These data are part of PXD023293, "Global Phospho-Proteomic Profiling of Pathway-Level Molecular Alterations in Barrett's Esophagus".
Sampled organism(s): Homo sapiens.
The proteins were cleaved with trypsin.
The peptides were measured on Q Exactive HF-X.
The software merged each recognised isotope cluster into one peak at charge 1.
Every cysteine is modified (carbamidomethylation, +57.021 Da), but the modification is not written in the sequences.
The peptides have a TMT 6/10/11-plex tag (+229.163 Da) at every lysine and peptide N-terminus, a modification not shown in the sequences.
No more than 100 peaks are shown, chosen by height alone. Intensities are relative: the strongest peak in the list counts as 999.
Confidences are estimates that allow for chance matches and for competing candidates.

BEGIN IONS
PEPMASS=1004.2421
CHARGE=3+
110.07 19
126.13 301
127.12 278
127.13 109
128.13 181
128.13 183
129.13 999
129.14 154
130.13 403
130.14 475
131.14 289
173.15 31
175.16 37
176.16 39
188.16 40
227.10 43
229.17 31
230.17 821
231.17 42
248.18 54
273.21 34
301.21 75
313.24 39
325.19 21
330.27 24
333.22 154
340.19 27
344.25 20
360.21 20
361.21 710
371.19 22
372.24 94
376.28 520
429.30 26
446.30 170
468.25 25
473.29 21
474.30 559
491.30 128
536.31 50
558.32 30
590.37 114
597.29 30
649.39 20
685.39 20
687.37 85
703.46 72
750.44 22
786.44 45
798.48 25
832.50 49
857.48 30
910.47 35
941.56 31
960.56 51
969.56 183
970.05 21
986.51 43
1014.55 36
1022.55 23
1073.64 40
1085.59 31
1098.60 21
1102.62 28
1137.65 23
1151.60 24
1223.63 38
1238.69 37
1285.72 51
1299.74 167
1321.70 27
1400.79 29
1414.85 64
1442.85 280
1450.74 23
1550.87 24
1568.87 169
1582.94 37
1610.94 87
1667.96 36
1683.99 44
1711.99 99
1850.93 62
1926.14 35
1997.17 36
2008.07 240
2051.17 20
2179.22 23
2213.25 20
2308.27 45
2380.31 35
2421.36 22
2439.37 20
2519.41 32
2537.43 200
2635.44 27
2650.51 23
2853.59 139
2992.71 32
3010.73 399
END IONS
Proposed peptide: MIPGGLSEAKPATPEIQEIVDK
Probability: 99%
Also possible: none close
Modifications: only the fixed ones; Molecular formula: C126[13C]12H231N28[15N]3O40S; Precursor error: +0.5 ppm; Backbone bonds with an ion: 16 of 21; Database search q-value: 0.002; Taxon: Homo sapiens; Observed mass: 3009.704 Da; Residues whose order the peaks leave open: P3-G5, S7-E8, P11-A12, P14-E15
Peak assignments:
mz,ion
376.28,y1
491.30,y2
590.37,y3
703.46,y4
832.50,y5
960.56,y6
1073.64,y7
1299.74,y9
1400.79,y10
1568.87,y12
1926.14,y13
1997.17,y14
2213.25,y16
2537.43,y20
2650.51,y21
361.21,b1
474.30,b2
685.39,b5
798.48,b6
1014.55,b8
1085.59,b9
1442.85,b10
1610.94,b12
1711.99,b13
2051.17,b16
2179.22,b17
2308.27,b18
2421.36,b19
2635.44,b21
473.29,y2-18
1550.87,y12-18
2519.41,y20-18
333.22,a1
446.30,a2
1414.85,a10
1582.94,a12
1683.99,a13
3010.73,precursor
227.10,int(PE)
325.19,int(IPGG)
340.19,int(PEI)
371.19,int(EIQ)
429.30,int(AK)
468.25,int(PEIQ)
597.29,int(PEIQE)
230.17,intact tag
126.13,reporter
127.12,reporter
127.13,reporter
128.13,reporter
128.13,reporter
129.13,reporter
129.14,reporter
130.13,reporter
130.14,reporter
131.14,reporter
231.17,intact tag 13C